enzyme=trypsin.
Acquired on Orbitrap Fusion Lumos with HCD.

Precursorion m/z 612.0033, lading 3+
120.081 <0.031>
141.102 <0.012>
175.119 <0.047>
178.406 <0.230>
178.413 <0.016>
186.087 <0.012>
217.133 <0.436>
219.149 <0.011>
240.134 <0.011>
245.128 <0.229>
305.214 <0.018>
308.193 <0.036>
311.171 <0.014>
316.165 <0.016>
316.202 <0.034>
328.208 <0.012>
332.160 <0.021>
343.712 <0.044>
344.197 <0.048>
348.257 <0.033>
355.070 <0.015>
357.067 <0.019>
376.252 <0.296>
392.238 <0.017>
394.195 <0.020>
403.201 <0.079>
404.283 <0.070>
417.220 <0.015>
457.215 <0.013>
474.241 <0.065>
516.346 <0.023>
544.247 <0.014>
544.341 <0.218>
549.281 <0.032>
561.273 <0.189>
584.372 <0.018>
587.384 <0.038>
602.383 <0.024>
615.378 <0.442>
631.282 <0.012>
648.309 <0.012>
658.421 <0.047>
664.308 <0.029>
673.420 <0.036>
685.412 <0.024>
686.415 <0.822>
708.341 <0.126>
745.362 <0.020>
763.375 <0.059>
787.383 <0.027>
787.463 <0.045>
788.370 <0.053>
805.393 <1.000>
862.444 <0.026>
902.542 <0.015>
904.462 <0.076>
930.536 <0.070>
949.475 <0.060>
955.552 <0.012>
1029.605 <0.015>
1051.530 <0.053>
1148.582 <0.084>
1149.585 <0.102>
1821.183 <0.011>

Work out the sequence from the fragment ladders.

The neutral mass is 1832.988 Da for the 3+ precursor at m/z 612.0033.

y ladder as read from the C-terminus, with water plus a proton (19.018) as the base:
y1 175.119: +156.101 = R
y? 417.220: +242.101 = a gap consistent with N + Q
y? 474.241: +57.021 = G
y? 561.273: +87.032 = S
y? 708.341: +147.068 = F
y? 805.393: +97.052 = P
y? 904.462: +99.069 = V
y? 1051.530: +147.068 = F
y? 1148.582: +97.052 = P
From the last y ion to the intact peptide (MH+): 685.41 = an unassigned stretch

b series from the N-terminal end, starting value H+ (1.007):
b1 376.252: +375.245 = A with the terminal +304.21
b3 544.341: +168.089 = a gap consistent with A + P
b4 615.378: +71.037 = A
b5 686.415: +71.037 = A
b7 930.536: +244.121 = a gap consistent with F + P, or L/I + M
b8 1029.605: +99.069 = V

Sequence with mass gaps: [TMTpro]-A[168.089 Da]AAPFVPFSG[242.101 Da]R.

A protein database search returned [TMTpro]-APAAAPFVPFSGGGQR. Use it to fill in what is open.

168.089: PA, 168.090 by calculation
242.101: GGQ, 242.102 by calculation
Its calculated mass is 1832.986 Da, and the precursor gives 1832.988.

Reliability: 99%
Annotated peaks:
y1 175.119
y4 417.220
y5 474.241
y6 561.273
y7 708.341
y8 805.393
y8²⁺ 403.201
y9 904.462
y10 1051.530
y11 1148.582
b1 376.252
b3 544.341
b4 615.378
b5 686.415
b7 930.536
b8 1029.605
y5-NH3 457.215
y6-NH3 544.247
y8-H2O 787.383
y8-NH3 788.370
y8-H2O²⁺ 394.195
a1 348.257
a3 516.346
a4 587.384
a5 658.421
a7 902.542
GQ internal 186.087
PF-CO internal 217.133
PAA internal 240.134
PF internal 245.128
PAAA internal 311.171
APF internal 316.165
PFS internal 332.160
PFV internal 344.197
immonium F 120.081
whole tag 305.214
y11 isotope 1149.585